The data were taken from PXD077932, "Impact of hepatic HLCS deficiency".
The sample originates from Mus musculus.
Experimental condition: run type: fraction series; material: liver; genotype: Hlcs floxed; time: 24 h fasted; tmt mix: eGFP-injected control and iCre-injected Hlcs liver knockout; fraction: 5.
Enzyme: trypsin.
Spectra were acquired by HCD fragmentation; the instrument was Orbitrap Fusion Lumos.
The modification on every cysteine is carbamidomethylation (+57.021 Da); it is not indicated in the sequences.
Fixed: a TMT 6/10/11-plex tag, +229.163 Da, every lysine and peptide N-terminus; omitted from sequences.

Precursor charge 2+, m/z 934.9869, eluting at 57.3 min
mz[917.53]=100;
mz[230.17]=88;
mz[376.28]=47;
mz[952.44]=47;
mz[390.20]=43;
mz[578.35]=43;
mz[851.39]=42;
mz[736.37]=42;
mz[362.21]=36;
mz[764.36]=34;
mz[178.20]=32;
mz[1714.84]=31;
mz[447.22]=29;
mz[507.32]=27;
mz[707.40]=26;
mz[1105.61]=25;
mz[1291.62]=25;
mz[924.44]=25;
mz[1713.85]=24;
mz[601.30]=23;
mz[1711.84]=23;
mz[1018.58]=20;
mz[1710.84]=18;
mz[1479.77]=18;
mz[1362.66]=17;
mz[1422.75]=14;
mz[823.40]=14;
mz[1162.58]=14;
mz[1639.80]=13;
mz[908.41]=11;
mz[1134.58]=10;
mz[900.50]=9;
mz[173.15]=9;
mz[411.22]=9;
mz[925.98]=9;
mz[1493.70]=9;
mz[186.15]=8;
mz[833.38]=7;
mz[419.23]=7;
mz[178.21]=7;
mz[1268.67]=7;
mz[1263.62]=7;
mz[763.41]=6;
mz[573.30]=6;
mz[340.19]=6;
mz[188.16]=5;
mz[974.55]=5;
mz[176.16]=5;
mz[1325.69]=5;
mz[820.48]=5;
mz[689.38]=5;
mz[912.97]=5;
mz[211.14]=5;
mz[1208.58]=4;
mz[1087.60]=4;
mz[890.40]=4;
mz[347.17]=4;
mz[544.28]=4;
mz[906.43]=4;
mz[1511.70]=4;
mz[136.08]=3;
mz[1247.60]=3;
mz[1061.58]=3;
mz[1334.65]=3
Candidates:
  CGPGYSTPLEAMK | 99%
PTMs: only the fixed ones
Molecular formula: C76[13C]8H135N17[15N]2O24S2
Precursor mass error: +0.8 ppm
Explained intensity: 80%
Protein's organism: Mus musculus
Stretches of unproven order: none
Annotated peaks:
mz,ion
136.08,imm Y
211.14,internal PL
230.17,tag ion
340.19,internal PLE
362.21,a1
376.28,y1
390.20,b1
411.22,internal PLEA
419.23,a2
447.22,b2
507.32,y2
544.28,b3
573.30,a4
578.35,y3
601.30,b4
689.38,y4-H2O
707.40,y4
736.37,a5
764.36,b5
820.48,y5
823.40,a6
833.38,b6-H2O
851.39,b6
900.50,y6-NH3
917.53,y6
924.44,a7
925.98,precursor-H2O^2+
952.44,b7
1018.58,y7
1087.60,y8-H2O
1105.61,y8
1134.58,a9
1162.58,b9
1263.62,a10
1268.67,y9
1291.62,b10
1325.69,y10
1334.65,a11
1362.66,b11
1422.75,y11
1479.77,y12
1493.70,b12